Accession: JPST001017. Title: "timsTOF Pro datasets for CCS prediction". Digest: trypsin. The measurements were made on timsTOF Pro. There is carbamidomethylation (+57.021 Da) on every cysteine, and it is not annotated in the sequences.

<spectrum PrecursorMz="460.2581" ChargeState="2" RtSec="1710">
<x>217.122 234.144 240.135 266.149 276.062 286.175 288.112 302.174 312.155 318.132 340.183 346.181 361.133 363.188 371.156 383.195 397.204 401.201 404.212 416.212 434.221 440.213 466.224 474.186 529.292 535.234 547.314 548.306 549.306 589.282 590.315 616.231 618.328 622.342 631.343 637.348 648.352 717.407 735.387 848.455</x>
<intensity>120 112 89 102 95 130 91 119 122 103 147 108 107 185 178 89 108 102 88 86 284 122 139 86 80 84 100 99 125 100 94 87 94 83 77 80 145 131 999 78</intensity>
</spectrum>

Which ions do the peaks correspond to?
735.39 is y7; 434.22 is y4; 363.19 is y3; 648.35 is y6; 286.18 is internal-TIA; 217.12 is y2-NH3; 234.14 is y2; 401.20 is internal-IAES; 547.31 is y5; 416.21 is y4-H2O; 529.29 is y5-H2O

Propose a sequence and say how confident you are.
AISTIAESK
Reliability: very high
Runners-up: none found

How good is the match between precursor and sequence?
By calculation the m/z is 460.2584, which means an error of -0.6 ppm.

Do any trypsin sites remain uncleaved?
None.

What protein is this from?
Glutamate decarboxylase alpha (gadA, P58228), residues 22 to 30.